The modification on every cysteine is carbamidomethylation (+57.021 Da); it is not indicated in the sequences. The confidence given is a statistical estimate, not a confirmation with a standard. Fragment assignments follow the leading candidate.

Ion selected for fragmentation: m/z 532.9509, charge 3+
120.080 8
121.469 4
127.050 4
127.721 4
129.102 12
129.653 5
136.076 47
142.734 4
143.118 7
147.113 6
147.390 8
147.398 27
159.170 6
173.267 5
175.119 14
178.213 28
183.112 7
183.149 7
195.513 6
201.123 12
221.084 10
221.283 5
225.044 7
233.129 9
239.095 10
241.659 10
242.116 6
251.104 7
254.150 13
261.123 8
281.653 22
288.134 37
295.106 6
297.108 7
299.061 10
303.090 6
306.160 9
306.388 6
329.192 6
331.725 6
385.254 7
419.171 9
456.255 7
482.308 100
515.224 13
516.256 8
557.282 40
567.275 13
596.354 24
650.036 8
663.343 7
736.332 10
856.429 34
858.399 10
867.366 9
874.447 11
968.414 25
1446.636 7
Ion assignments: 175.12 = y1 +R | 385.25 = y3 +PL | 482.31 = y4 +P | 241.66 = y4^2+ | 596.35 = y5 +N | 874.45 = y7 +DY | 663.34 = y12^2+ | 201.12 = b2 +IS | 856.43 = y7-H2O | 183.11 = b2-H2O | 254.15 = b3-H2O | 567.28 = int(PSGPLD) | 136.08 = imm Y
ID: ISAPSGPLDYNPPLR (99%)
Modifications: none
Chemical formula: C72H113N19O22
Error: +0.1 ppm
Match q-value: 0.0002
Measured neutral mass: 1595.831 Da
Order taken from the database: I1-S2, P4-L8, D9-Y10, P13-L14

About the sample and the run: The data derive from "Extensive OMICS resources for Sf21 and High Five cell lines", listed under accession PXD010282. The study's record names Spodoptera frugiperda and Trichoplusia ni. The sample: strain: High Five; material: cells; extract: tryptic peptides, high pH reversed-phase prefractionated; method: MaxQuant Andromeda peak list, HCD FTMS. Enzyme used for proteolysis: trypsin. Note that fragments of known charge are reported as if singly charged.